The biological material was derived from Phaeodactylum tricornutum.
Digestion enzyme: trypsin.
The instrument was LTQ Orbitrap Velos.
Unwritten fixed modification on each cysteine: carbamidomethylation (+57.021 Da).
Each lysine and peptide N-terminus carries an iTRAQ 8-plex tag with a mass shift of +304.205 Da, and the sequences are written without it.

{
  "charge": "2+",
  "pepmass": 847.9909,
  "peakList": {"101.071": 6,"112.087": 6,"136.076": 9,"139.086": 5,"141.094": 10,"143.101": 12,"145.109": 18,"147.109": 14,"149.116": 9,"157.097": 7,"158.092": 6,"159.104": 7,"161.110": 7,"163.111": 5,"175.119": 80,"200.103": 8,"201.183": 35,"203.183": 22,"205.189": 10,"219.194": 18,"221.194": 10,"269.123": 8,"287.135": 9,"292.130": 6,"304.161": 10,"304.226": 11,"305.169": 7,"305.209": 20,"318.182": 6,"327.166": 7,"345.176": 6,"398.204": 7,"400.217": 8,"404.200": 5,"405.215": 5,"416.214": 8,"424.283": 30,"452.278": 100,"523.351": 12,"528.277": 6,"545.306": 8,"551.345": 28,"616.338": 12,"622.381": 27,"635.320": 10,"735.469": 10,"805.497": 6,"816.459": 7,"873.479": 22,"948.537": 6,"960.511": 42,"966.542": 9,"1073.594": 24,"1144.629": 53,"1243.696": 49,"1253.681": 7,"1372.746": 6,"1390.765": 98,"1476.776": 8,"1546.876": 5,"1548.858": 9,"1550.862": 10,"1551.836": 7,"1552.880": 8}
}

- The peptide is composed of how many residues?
  13 residues in total.

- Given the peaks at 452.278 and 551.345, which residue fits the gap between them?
  The interval measures 99.067 and matches valine (V), residue mass 99.068.

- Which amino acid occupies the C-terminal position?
  R (arginine).

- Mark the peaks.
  [(101.071, "imm Q"), (112.087, "imm R-NH3"), (158.092, "y1-NH3"), (175.119, "y1"), (200.103, "int. AQ"), (287.135, "y2-NH3"), (304.161, "y2"), (345.176, "int. LSGS"), (400.217, "y3-NH3"), (424.283, "a1"), (452.278, "b1"), (523.351, "a2"), (528.277, "y4-NH3"), (545.306, "y4"), (551.345, "b2"), (616.338, "y5"), (622.381, "b3"), (735.469, "b4"), (816.459, "y7"), (873.479, "y8"), (948.537, "b7-H2O"), (960.511, "y9"), (966.542, "b7"), (1073.594, "y10"), (1144.629, "y11"), (1243.696, "y12")]

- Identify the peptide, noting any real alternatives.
  1. FVALSGSIAQLER (confidence 99%)

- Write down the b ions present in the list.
  b1, b2, b3, b4 and b7.

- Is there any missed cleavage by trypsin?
  Missed cleavages: none.

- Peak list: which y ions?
  y1, y2, y4, y5, y7, y8, y9, y10, y11 and y12.